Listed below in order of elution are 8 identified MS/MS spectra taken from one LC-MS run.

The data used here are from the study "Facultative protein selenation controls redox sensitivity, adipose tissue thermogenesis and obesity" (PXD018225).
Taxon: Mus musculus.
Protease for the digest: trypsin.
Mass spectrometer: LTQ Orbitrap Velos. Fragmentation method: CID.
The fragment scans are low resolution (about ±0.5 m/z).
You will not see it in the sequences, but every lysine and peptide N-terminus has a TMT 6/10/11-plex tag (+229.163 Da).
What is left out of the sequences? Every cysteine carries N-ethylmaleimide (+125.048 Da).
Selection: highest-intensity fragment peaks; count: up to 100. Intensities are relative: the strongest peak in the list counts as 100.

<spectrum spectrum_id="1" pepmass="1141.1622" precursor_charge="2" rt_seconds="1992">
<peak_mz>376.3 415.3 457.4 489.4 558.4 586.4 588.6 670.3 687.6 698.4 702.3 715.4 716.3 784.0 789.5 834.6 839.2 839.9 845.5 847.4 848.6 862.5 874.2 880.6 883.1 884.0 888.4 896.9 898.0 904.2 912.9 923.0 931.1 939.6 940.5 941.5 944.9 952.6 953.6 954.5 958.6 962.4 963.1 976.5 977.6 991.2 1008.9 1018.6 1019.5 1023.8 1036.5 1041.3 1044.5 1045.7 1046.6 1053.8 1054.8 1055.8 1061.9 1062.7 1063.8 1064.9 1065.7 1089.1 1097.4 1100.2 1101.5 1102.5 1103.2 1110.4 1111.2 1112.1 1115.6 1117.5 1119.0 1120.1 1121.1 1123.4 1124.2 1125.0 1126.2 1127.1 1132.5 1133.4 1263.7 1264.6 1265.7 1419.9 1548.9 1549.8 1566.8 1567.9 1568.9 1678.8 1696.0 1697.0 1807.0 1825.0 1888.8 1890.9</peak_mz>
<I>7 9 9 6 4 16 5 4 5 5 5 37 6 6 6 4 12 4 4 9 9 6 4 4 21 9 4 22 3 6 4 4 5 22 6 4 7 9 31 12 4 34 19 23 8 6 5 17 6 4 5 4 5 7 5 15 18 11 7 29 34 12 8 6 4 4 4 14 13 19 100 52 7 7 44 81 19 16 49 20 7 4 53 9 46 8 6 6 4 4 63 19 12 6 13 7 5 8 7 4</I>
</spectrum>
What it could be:
#1 AREEFRPTIYSNVIK: 99%
Formula: C98[13C]8H171N25[15N]2O28
Precursor mass error: +4.5 ppm
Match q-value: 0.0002
Residues the ladder does not order: none
Annotated peaks: 376.3 [y1+], 457.4 [b2+], 489.4 [y2+], 586.4 [b3+], 698.4 [b4-NH3+], 702.3 [y4+], 715.4 [b4+], 716.3 [b4+ 13C], 784.0 [y11++], 789.5 [y5+], 834.6 [a5+], 845.5 [b5-NH3+], 847.4 [b12++], 848.6 [y12++], 862.5 [b5+], 896.9 [b13++], 952.6 [y6+], 953.6 [b14++], 991.2 [y14++], 1018.6 [b6+], 1019.5 [b6+ 13C], 1065.7 [y7+], 1115.6 [b7+], 1132.5 [precursor-H2O++], 1263.7 [y9+], 1264.6 [y9+ 13C], 1419.9 [y10+], 1548.9 [y11-H2O+], 1566.8 [y11+], 1567.9 [y11+ 13C], 1678.8 [y12-NH3+], 1696.0 [y12+], 1697.0 [y12+ 13C], 1807.0 [y13-H2O+], 1825.0 [y13+]

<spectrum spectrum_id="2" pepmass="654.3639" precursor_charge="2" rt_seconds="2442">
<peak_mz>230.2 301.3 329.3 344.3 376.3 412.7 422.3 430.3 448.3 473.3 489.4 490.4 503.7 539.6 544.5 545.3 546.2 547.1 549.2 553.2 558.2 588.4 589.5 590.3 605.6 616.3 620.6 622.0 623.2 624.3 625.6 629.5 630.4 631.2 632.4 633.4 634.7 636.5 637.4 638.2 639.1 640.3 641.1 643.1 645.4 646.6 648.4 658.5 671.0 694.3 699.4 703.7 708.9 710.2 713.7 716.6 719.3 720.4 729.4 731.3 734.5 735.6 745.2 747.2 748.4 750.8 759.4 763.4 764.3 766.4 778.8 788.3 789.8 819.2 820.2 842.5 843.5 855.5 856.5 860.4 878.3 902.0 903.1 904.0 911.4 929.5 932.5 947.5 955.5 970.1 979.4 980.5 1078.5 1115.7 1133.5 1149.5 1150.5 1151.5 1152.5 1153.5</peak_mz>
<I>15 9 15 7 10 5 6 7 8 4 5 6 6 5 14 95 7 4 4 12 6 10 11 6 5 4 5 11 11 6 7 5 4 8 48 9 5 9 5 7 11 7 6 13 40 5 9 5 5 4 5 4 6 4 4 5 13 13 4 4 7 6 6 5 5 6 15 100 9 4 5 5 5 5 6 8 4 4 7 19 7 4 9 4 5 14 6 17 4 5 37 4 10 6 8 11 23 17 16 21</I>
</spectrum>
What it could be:
#1 VTDLTTSWR: 99%
Formula: C55[13C]4H95N14[15N]O18
Precursor mass error: +3.7 ppm
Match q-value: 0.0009
Residues the ladder does not order: none
Annotated peaks: 301.3 [a1+], 329.3 [b1+], 344.3 [y2-NH3+], 430.3 [b2+], 448.3 [y3+], 545.3 [b3+], 546.2 [b3+ 13C], 549.2 [y4+], 645.4 [precursor-H2O++], 658.5 [b4+], 759.4 [b5+], 763.4 [y6+], 764.3 [y6+ 13C], 842.5 [b6-H2O+], 843.5 [b6-H2O+ 13C], 860.4 [b6+], 929.5 [b7-H2O+], 947.5 [b7+], 979.4 [y8+], 980.5 [y8+ 13C], 1115.7 [b8-H2O+], 1133.5 [b8+]

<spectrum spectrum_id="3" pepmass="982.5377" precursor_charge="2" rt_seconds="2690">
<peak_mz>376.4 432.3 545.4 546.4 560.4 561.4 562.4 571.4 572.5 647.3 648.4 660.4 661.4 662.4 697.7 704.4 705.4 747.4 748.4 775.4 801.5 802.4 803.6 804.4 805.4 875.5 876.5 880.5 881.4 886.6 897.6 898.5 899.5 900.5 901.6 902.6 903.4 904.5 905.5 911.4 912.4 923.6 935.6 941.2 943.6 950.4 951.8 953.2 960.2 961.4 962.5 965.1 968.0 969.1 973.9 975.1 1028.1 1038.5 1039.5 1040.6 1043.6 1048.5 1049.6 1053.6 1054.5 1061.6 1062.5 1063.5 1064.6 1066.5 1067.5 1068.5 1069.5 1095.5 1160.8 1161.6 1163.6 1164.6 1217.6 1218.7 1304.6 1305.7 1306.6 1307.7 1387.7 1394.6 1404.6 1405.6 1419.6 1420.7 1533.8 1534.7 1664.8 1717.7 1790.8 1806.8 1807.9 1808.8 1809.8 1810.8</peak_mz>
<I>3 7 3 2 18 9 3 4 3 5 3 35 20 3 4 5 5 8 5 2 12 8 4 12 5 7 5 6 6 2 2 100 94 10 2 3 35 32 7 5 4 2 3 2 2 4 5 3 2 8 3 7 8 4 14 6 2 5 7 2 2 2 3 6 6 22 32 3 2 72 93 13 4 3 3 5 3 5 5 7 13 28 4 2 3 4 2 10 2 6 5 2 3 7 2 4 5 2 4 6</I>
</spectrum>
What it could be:
#1 AMLDSGVYPPGSPSK: 99%
Formula: C82[13C]8H144N18[15N]2O26S
Precursor mass error: +6.0 ppm
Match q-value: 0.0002
Residues the ladder does not order: A1-M2, P13-S14
Annotated peaks: 376.4 [y1+], 432.3 [b2+], 545.4 [b3+], 560.4 [y3+], 561.4 [y3+ 13C], 647.3 [y4+], 648.4 [y4+ 13C], 660.4 [b4+], 704.4 [y5+], 747.4 [b5+], 748.4 [b5+ 13C], 801.5 [y6+], 802.4 [y6+ 13C], 804.4 [b6+], 805.4 [b6+ 13C], 875.5 [a7+], 880.5 [y7-H2O+], 898.5 [y7+], 903.4 [b7+], 1043.6 [y8-H2O+], 1048.5 [b8-H2O+], 1061.6 [y8+], 1066.5 [b8+], 1160.8 [y9+], 1163.6 [b9+], 1217.6 [y10+], 1304.6 [y11+], 1404.6 [b12+]

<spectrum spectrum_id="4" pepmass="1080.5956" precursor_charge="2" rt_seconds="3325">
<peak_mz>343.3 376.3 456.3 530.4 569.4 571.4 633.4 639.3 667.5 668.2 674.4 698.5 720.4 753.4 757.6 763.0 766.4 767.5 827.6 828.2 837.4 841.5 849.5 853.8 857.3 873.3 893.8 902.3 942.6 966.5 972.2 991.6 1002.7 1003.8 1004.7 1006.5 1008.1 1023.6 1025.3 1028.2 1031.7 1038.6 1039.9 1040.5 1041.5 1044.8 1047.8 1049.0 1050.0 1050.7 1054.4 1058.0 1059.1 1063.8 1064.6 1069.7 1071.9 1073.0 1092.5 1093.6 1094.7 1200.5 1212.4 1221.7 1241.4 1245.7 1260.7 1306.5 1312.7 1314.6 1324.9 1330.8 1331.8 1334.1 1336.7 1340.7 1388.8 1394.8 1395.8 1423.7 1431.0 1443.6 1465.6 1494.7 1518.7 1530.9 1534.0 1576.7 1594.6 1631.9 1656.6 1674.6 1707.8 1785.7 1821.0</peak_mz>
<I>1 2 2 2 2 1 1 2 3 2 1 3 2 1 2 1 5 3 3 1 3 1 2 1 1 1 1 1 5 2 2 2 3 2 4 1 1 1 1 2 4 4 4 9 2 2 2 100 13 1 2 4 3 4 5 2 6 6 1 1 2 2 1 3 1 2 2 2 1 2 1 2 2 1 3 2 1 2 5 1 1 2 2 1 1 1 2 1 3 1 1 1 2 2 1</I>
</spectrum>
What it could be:
#1 WNHVAQQFVM[Oxidation]GQLK: 90%
Formula: C93[13C]8H156N24[15N]2O24S
Precursor mass error: +2.4 ppm
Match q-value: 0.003
Residues the ladder does not order: W1-H3, Q6-L13
Annotated peaks: 376.3 [y1+], 667.5 [b3+], 766.4 [b4+], 767.5 [b4+ 13C], 837.4 [b5+]

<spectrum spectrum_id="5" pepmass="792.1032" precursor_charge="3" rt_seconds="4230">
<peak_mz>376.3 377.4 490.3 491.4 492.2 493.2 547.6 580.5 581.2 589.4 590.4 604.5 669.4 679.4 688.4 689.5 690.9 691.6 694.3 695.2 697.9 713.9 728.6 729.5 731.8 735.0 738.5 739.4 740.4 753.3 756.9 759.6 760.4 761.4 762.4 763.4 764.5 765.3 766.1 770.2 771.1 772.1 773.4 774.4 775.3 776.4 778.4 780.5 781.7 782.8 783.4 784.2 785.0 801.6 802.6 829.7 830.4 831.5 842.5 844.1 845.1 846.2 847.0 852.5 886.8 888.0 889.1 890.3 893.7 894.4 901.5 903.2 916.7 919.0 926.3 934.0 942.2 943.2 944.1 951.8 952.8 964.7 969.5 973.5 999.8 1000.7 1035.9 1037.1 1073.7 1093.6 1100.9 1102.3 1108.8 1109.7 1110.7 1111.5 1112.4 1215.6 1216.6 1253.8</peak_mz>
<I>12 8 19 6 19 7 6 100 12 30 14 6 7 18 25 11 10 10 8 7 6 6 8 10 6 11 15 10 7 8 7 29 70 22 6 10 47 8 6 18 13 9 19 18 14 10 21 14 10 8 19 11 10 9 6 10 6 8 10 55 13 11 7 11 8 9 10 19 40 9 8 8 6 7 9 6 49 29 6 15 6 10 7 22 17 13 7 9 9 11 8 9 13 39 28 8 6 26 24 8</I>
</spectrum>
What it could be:
#1 FDAERPVDCSVIVVNK: 99%
Formula: C100[13C]8H174N24[15N]2O31S
Precursor mass error: +4.6 ppm
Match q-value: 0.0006
Residues the ladder does not order: F1-D2, A3-D8, S10-V11
Annotated peaks: 376.3 [y1+], 490.3 [y2+], 491.4 [y2+ 13C], 492.2 [b2+], 493.2 [b2+ 13C], 580.5 [b8++], 589.4 [y3+], 590.4 [y3+ 13C], 688.4 [y4+], 689.5 [y4+ 13C], 694.3 [b9++], 801.6 [y5+], 802.6 [y5+ 13C], 830.4 [b5-H2O+], 844.1 [b12++], 893.7 [b13++], 942.2 [y14++], 1215.6 [y8+], 1216.6 [y8+ 13C]

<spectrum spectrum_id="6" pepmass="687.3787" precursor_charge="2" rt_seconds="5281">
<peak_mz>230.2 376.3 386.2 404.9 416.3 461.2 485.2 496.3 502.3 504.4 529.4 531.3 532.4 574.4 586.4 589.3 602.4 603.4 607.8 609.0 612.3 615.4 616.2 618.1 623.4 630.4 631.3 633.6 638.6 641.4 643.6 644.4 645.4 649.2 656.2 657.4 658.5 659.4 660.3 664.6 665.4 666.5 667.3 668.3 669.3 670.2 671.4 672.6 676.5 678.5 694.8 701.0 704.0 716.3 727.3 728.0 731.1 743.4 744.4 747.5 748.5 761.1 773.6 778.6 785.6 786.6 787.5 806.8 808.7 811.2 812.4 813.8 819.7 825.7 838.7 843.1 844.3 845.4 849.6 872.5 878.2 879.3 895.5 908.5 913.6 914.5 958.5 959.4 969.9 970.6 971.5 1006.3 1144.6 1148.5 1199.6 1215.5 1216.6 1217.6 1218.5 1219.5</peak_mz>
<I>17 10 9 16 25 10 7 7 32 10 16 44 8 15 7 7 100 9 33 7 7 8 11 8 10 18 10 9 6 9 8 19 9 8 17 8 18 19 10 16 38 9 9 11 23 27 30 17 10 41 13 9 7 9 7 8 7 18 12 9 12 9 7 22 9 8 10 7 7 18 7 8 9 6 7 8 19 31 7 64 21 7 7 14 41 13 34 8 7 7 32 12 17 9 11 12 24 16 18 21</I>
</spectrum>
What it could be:
#1 WLTLEVCR: 99%
Formula: C60[13C]4H101N14[15N]O16S
Precursor mass error: +3.8 ppm
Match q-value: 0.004
Residues the ladder does not order: none
Annotated peaks: 416.3 [b1+], 485.2 [y3-NH3+], 502.3 [y3+], 529.4 [b2+], 602.4 [a3+], 612.3 [b3-H2O+], 630.4 [b3+], 631.3 [y4+], 678.5 [precursor-H2O++], 727.3 [y5-NH3+], 743.4 [b4+], 845.4 [y6+], 872.5 [b5+], 958.5 [y7+], 959.4 [y7+ 13C], 971.5 [b6+], 1199.6 [b7+]

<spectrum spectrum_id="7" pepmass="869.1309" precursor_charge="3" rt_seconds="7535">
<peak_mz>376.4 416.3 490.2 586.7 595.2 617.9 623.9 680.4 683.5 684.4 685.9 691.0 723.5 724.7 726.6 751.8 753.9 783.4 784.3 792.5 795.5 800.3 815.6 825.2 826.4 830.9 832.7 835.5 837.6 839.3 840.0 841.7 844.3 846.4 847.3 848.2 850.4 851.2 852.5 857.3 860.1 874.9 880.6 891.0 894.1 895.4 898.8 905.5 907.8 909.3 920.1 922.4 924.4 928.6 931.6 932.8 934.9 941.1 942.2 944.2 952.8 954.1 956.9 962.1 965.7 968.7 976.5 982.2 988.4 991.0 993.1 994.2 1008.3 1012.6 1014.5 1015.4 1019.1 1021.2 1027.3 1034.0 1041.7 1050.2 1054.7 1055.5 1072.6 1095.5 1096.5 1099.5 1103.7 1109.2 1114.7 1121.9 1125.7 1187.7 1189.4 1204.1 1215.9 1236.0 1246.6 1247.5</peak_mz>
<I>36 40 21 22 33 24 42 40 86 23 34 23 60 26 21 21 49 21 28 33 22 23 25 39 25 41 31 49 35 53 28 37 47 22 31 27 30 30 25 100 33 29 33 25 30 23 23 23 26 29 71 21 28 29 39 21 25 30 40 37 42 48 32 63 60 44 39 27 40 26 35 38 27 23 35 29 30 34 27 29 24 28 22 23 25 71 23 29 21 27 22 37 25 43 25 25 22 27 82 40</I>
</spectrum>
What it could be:
#1 SSFATPGVNVGLFCSTPAVALGR: 90%
Formula: C114[13C]4H186N29[15N]O34S
Precursor mass error: +5.2 ppm
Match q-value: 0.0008
Residues the ladder does not order: S1-T5, P6-V8, N9-L12, C14-T16, P17-V19, A20-L21, G22-R23
Annotated peaks: 376.4 [a2+], 416.3 [y4+], 623.9 [y11++ or b11++], 680.4 [y12++ or b12++], 683.5 [y7+], 684.4 [y7+ 13C], 723.5 [b5+], 724.7 [b5+ 13C], 753.9 [b13++], 815.6 [y15++], 942.2 [y18++], 962.1 [b16++], 976.5 [b8+], 1095.5 [b19++], 1099.5 [y10+], 1187.7 [b21++], 1246.6 [y11+], 1247.5 [y11+ 13C]

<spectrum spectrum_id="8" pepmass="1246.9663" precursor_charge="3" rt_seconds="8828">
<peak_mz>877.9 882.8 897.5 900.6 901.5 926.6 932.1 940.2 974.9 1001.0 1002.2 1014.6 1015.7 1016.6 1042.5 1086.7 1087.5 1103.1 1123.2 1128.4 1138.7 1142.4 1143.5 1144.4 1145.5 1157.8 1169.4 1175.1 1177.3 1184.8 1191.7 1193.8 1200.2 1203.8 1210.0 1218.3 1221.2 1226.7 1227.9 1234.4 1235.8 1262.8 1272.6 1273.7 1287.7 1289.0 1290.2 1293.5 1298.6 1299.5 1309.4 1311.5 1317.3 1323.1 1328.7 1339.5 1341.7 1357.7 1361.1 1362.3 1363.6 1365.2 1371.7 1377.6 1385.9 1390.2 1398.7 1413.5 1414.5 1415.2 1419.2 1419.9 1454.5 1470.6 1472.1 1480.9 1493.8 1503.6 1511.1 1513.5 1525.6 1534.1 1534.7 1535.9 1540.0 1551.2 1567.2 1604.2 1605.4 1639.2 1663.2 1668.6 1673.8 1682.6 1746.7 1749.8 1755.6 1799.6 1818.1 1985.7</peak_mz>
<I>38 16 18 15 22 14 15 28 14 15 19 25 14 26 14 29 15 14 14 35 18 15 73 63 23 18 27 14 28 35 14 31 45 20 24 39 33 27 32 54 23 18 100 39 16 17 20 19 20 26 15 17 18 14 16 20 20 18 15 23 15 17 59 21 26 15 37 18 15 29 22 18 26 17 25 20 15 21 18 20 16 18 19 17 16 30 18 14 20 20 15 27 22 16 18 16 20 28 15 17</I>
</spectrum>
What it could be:
#1 SSPSLSILAGGQCNESVGYYVEPCIIESK: 90%
Formula: C159[13C]8H262N36[15N]2O54S2
Precursor mass error: +5.3 ppm
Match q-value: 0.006
Residues the ladder does not order: S1-S2, P3-I7, A9-V17, G18-Y19, P23-K29
Annotated peaks: 877.9 [y12++], 901.5 [b7+], 1014.6 [b8+], 1015.7 [b8+ 13C], 1103.1 [b19++], 1143.5 [y7+], 1144.4 [y7+ 13C], 1184.8 [b20++], 1234.4 [b21++], 1272.6 [y8+], 1273.7 [y8+ 13C], 1298.6 [b22++], 1371.7 [y9+], 1419.9 [y22++], 1534.7 [y10+], 1535.9 [y10+ 13C], 1668.6 [y27++]